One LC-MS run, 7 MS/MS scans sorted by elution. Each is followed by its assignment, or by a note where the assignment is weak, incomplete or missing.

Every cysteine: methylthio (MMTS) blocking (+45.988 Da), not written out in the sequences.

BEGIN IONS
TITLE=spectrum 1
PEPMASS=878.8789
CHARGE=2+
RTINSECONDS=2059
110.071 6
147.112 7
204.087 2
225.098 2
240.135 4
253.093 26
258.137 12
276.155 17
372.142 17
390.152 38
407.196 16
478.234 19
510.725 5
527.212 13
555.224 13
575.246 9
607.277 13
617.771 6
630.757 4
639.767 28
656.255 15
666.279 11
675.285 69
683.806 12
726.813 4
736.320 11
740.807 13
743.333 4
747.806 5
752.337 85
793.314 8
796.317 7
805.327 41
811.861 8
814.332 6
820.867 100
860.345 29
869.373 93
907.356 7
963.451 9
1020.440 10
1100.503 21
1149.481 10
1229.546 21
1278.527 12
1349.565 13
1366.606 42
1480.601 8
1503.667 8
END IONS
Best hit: not identified
Observed mass: 1755.743 Da
Several fragments fit a peptide of similar m/z: DHHHEHNIEEAMEK [z=2] - y1 147.112, b2 253.093, y2 276.155, b3 390.152, y3 407.196, y4 478.234, b4 527.212, y5 607.277, b5 656.255, y6 736.320, b6 793.314, b7 907.356, y8 963.451, b8 1020.440, y9 1100.503, b9 1149.481, y10 1229.546, b10 1278.527, b11 1349.565, y11 1366.606, b12 1480.601, y12 1503.667

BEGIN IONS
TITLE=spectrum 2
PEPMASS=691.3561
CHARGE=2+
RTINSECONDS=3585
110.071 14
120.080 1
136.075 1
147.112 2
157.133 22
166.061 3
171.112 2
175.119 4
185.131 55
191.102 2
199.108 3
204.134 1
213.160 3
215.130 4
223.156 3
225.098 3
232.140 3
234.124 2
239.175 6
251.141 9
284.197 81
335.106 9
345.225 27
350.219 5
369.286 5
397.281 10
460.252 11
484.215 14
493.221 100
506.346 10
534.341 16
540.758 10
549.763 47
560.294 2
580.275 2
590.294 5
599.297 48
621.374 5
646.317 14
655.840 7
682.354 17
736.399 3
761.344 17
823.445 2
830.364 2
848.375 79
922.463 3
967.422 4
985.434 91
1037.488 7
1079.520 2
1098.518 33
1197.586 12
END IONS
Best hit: AIVIHSDADDLGR (almost certain, 99%)
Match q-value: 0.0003; Observed mass: 1380.698 Da
Peak annotations:
y9²⁺	493.221
y9	985.434
b3	284.197
y8	848.375
b2	185.131
y11²⁺	599.297
y10²⁺	549.763
y10	1098.518
y3	345.225
a2	157.133
precursor-H2O²⁺	682.354
y7	761.344
b5	534.341
imm H	110.071
y6	646.317
y9-H2O²⁺	484.215
y11	1197.586
y4	460.252
a5	506.346
y10-H2O²⁺	540.758
b4	397.281
b10	1037.488
y12²⁺	655.840
internal-VIH	350.219
b6	621.374
y11-H2O²⁺	590.294
a4	369.286
y9-H2O	967.422
y1	175.119
b9	922.463
internal-HS	225.098
y2	232.140
b7	736.399
internal-IV	213.160
internal-LG	171.112
y8-H2O	830.364

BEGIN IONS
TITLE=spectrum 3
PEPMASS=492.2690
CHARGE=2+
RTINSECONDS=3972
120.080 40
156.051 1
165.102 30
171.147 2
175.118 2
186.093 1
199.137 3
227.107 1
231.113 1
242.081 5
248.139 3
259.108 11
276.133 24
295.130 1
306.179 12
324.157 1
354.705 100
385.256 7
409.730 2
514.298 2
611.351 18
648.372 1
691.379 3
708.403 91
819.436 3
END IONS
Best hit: FQPPEPIR (highly likely, 95%)
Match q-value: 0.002; Observed mass: 982.523 Da
Peak annotations:
y6²⁺	354.705
y6	708.403
imm F	120.080
b2	276.133
y5	611.351
y5²⁺	306.179
b2-NH3	259.108
y3	385.256
y6-NH3	691.379
y7-NH3	819.436
a2	248.139
y7-H2O²⁺	409.730
y1	175.118
y4	514.298
internal-PPE	324.157

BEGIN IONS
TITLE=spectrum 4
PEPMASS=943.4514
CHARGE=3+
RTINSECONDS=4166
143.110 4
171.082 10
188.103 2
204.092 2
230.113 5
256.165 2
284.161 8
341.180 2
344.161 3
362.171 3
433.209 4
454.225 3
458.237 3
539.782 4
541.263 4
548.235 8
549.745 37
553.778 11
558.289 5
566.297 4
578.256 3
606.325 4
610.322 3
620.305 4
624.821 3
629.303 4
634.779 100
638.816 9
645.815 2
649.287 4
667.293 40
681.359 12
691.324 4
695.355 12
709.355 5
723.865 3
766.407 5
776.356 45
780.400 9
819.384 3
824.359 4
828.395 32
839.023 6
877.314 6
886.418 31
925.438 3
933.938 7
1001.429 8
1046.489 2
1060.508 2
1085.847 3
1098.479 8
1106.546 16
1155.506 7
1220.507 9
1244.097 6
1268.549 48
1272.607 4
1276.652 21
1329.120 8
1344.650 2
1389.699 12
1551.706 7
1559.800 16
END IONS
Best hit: unknown
Observed mass: 2827.332 Da

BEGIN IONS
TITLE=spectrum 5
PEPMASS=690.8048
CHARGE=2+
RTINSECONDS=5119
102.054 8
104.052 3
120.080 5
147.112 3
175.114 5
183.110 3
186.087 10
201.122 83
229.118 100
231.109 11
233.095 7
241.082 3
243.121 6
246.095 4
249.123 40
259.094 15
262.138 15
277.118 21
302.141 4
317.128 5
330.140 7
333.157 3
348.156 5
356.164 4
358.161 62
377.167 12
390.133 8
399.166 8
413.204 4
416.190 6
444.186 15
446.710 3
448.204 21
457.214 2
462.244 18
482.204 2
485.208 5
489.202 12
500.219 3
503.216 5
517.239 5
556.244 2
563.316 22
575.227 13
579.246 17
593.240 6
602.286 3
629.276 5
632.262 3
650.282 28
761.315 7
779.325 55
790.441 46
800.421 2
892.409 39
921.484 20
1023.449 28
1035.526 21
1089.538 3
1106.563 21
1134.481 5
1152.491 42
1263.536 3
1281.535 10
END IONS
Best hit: VEEMIEAMADDK (almost certain, 99%)
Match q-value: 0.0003; Observed mass: 1379.595 Da
Peak annotations:
b2	229.118
a2	201.122
b3	358.161
y7	779.325
y10	1152.491
y8	892.409
y6	650.282
y9	1023.449
y4	448.204
y5	579.246
internal-EE	259.094
y2	262.138
b4	489.202
y3	377.167
y11	1281.535
internal-EEM	390.133
imm E	102.054
y7-H2O	761.315
y10-H2O	1134.481
y6-NH3²⁺	317.128
internal-EEMI	503.216
y1	147.112
internal-EE-H2O	241.082
imm M	104.052
y8²⁺	446.710
b5	602.286

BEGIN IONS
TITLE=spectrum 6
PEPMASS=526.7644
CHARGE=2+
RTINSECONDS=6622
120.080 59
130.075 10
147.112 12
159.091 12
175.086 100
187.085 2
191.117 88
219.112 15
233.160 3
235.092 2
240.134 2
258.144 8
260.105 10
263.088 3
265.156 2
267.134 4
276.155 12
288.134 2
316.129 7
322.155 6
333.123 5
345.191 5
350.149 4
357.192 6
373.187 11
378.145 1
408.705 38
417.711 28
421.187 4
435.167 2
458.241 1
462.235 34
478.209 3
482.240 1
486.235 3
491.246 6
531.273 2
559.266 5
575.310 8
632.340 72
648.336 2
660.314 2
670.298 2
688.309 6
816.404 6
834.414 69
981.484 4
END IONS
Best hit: YWQIWEK (more likely than not, 80%)
Observed mass: 1051.514 Da
Peak annotations:
y3	462.235
y1	147.112
y2	276.155
imm W	159.091
y4	575.310
y2-H2O	258.144
a2	322.155
b2	350.149
b3	478.209

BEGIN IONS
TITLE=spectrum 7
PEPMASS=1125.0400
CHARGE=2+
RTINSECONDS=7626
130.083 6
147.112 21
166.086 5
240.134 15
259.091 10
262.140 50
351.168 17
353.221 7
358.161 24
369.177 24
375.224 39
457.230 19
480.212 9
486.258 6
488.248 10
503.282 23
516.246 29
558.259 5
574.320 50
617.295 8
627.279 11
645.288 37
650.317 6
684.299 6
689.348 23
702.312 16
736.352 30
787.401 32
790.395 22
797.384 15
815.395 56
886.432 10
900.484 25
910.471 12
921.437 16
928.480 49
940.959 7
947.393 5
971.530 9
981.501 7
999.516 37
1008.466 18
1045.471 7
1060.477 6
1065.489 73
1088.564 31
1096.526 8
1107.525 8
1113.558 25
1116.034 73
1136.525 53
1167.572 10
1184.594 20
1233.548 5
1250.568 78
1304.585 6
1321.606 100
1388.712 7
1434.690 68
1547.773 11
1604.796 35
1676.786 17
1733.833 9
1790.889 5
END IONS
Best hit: [-17.0265]-QKEFEGLLANAGSMTDAQIDK (almost certain, 99%)
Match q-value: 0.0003; Observed mass: 2248.065 Da
Peak annotations:
y13	1321.606
y12	1250.568
y10	1065.489
precursor-H2O²⁺	1116.034
y14	1434.690
b7	815.395
y11	1136.525
y5	574.320
y2	262.140
b8	928.480
y3	375.224
b5	645.288
b9	999.516
y16	1604.796
a7	787.401
b4	516.246
b10	1113.558
a8	900.484
b3	369.177
y6	689.348
y4	503.282
y7	790.395
y1	147.112
b11	1184.594
y9	1008.466
b3-H2O	351.168
b6	702.312
y8	921.437
b2	240.134
b7-H2O	797.384
b8-H2O	910.471
b5-H2O	627.279
y15	1547.773
a4	488.248
b11-NH3	1167.572
y17	1733.833
a5	617.295
b10-NH3	1096.526
y18²⁺	940.959
b9-H2O	981.501
b6-H2O	684.299
y13-NH3	1304.585
y4-NH3	486.258
y12-NH3	1233.548
Probable second peptide in the scan: EEVVISDSGELPLAAPFETDK [z=2] - b2 259.091, b3 358.161, b4 457.230, y6 736.352, b10 1045.471, y10 1088.564

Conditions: This one is from Heligmosomoides polygyrus bakeri. Enzymatic digestion was performed using trypsin. Instrument: LTQ Orbitrap Elite.